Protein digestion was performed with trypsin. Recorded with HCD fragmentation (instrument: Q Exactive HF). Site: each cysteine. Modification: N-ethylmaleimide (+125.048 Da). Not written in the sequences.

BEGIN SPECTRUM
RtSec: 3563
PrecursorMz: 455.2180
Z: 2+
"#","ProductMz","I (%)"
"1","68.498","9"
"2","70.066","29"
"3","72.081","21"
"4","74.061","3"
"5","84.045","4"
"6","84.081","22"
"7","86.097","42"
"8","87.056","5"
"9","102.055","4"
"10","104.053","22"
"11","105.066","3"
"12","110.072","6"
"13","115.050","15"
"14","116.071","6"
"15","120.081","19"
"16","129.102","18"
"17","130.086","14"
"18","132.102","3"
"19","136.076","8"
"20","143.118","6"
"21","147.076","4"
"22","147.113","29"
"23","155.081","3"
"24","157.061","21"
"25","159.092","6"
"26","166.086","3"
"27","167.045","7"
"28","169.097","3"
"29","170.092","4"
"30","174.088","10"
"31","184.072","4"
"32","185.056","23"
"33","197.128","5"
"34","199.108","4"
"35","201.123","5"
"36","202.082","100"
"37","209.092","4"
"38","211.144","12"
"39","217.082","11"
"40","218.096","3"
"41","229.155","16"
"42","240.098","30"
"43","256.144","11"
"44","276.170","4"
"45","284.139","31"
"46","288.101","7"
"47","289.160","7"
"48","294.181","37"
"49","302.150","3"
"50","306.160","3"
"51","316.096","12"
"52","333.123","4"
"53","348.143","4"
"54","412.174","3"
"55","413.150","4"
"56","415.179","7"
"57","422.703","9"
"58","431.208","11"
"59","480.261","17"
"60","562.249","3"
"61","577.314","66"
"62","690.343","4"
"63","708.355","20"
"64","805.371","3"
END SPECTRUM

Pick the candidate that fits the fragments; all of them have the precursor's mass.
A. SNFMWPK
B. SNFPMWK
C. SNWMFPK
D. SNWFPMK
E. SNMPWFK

Choice E, SNMPWFK.

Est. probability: 99%
Ions assigned: {"70.07": "imm. P", "84.08": "imm. K-17", "87.06": "imm. N", "104.05": "imm. M", "120.08": "imm. F", "129.10": "y1-18", "130.09": "y1-17", "147.11": "y1", "159.09": "imm. W", "174.09": "a2", "184.07": "b2-18", "185.06": "b2-17", "202.08": "b2", "256.14": "internal-PW-28", "276.17": "y2-18", "284.14": "internal-PW", "289.16": "y4(2+)", "294.18": "y2", "316.10": "b3-17", "333.12": "b3", "413.15": "b4-17", "415.18": "internal-MPW", "431.21": "internal-PWF", "480.26": "y3", "562.25": "internal-MPWF", "577.31": "y4", "708.36": "y5", "805.37": "y6-17"}